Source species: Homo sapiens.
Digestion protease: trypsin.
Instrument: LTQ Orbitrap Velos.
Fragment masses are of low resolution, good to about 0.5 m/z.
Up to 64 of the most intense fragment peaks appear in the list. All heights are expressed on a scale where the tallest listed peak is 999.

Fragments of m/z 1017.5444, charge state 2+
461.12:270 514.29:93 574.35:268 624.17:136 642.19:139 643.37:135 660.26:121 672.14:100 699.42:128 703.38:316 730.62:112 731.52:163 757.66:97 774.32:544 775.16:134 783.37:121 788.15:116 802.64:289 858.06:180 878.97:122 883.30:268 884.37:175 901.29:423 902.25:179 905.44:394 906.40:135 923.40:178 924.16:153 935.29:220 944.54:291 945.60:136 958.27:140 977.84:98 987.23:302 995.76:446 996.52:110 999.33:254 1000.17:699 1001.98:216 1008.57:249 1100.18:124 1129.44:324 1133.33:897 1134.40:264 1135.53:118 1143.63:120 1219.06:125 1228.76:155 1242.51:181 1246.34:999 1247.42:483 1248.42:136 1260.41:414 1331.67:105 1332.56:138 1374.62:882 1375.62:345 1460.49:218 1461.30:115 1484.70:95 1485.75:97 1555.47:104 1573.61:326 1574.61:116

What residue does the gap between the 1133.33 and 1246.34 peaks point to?
The separation is 113.01, consistent with leucine or isoleucine (L/I) at residue mass 113.08.

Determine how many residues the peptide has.
Residue count: 18.

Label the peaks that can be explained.
1246.34 y11
1133.33 y10
1374.62 y12
774.32 y7
1247.42 y11 13C
901.29 b8
1260.41 b11
905.44 y8
1375.62 y12 13C
1573.61 b14
1129.44 b10
703.38 y6
944.54 b17(2+)
461.12 y4
574.35 y5
883.30 b8-H2O
1134.40 y10 13C
999.33 b9-NH3
1008.57 precursor-H2O(2+)
1460.49 b13
1242.51 b11-H2O
902.25 b8 13C
923.40 y16(2+)
642.19 b6-H2O
906.40 y8 13C
775.16 y7 13C
660.26 b6
788.15 b7
1574.61 b14 13C
1461.30 b13 13C
1331.67 b12
1484.70 y13-H2O
514.29 b5-H2O

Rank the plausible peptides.
TSLETQKLDLMAEISNLK - almost certain, 99%

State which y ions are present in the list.
y4, y5, y6, y7, y8, y10, y11, y12 and y16.

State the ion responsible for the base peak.
The signal at m/z 1246.34 corresponds to y11, namely the last 11 residues (LDLMAEISNLK), charge 1+.

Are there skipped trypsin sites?
Missed cleavage count: 1; located after K7.